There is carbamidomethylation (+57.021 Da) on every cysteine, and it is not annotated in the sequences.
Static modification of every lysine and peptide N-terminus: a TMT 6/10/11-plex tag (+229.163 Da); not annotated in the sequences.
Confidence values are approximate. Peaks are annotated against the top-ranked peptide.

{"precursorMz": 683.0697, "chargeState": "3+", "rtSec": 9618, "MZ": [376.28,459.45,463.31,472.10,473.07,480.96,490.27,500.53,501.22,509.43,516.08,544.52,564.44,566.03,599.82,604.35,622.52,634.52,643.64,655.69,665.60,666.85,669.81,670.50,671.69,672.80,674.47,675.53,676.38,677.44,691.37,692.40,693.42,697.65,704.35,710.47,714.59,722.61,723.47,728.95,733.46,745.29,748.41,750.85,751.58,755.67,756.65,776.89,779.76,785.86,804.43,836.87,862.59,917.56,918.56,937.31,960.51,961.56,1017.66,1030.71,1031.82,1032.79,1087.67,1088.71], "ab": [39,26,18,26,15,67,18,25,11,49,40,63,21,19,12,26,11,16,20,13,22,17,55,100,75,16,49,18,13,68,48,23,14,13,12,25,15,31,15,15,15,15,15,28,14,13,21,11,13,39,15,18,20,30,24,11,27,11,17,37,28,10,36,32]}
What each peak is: 376.28 (y1) | 480.96 (y7^2) | 490.27 (y2 or b2) | 509.43 (y8^2) | 516.08 (b7^2) | 544.52 (b8^2) | 566.03 (y9^2) | 604.35 (y3 or b3) | 622.52 (y10^2) | 634.52 (b10-18^2) | 643.64 (b10^2) | 677.44 (p-18^3) | 691.37 (y4 or b4) | 722.61 (b12^2 or y12^2) | 779.76 (y13^2 or b13^2) | 804.43 (b5) | 917.56 (b6) | 960.51 (y7) | 961.56 (y7 13C) | 1017.66 (y8) | 1030.71 (b7) | 1031.82 (b7 13C) | 1087.67 (b8) | 1088.71 (b8 13C)
Potential peptides:
#1 LFNSLLLGPTASNNK	very strong
Modified residues: only the fixed ones
Mass error: -0.3 ppm
Share of listed intensity explained: 45%
Protein's organism: Homo sapiens
Order not fixed by the main ion series: L1-L5, P9-T10, A11-N14

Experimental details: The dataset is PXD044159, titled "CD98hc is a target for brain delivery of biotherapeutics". Sample source (organism): Homo sapiens. The protein sample was treated with trypsin for digestion. Mass spectrometer Orbitrap Fusion, fragmentation CID. Fragment tolerance: 0.5 m/z.